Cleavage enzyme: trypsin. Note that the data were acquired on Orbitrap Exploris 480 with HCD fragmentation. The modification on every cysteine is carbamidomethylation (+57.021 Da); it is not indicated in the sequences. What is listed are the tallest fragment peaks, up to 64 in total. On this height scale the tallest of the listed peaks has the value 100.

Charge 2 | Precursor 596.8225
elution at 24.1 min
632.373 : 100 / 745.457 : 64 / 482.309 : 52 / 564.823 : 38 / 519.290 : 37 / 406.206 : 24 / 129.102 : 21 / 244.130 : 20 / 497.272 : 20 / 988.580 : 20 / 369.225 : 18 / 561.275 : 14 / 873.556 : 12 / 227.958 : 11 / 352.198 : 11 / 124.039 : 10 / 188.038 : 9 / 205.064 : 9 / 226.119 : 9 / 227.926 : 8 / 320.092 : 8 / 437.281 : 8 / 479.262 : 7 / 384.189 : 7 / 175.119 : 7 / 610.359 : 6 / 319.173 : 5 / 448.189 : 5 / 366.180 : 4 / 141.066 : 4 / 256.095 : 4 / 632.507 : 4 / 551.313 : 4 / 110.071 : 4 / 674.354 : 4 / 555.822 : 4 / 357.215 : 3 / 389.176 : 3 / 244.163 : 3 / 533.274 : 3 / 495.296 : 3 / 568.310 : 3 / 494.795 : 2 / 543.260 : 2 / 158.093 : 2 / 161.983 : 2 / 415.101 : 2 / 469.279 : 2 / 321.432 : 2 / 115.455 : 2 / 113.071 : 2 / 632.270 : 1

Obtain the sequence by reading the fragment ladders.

Precursor m/z 596.8225 at 2+ works out to 1191.630 Da neutral mass.

y-ion series, C-terminus onward, starting at 19.018 (water plus a proton):
y1 175.119: +156.101 = R
y3 319.173: +144.054 = a gap, perhaps G + S
y4 406.206: +87.033 = S
y5 519.290: +113.084 = L/I
y6 632.373: +113.083 = L/I
y7 745.457: +113.084 = L/I
y8 873.556: +128.099 = K
y9 988.580: +115.024 = D
Last y ion to MH+: 204.06 = a gap, perhaps G + M(+15.99)

Take a proton (1.007) as the start and read the b series from the N-terminus:
b2 205.064: +204.057 = a gap, perhaps G + M(+15.99)
b3 320.092: +115.028 = D
b4 448.189: +128.097 = K
b5 561.275: +113.086 = L/I
b6 674.354: +113.079 = L/I

Together the steps give {204.057}DKLLLS{144.054}R, with each open stretch written as its mass. Any L could be I.

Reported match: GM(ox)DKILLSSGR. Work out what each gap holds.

Gap 204.057 -> GM(ox) (204.057)
Gap 144.054 -> SG (144.053)
Calculated mass 1191.628 Da; observed 1191.630 Da.

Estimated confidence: high, 99%
Explained peaks: 141.066 is b2-CH4SO, 158.093 is y1-NH3, 175.119 is y1, 205.064 is b2, 244.130 is internal DK, 256.095 is b3-CH4SO, 319.173 is y3, 320.092 is b3, 357.215 is internal DKI, 384.189 is b4-CH4SO, 389.176 is y4-NH3, 406.206 is y4, 437.281 is y8 2+, 448.189 is b4, 494.795 is y9 2+, 495.296 is y9 2+ isotope, 497.272 is b5-CH4SO, 519.290 is y5, 533.274 is a5, 543.260 is b5-H2O, 561.275 is b5, 564.823 is precursor-CH4SO 2+, 568.310 is y10 2+, 610.359 is b6-CH4SO, 632.373 is y6, 674.354 is b6, 745.457 is y7, 873.556 is y8, 988.580 is y9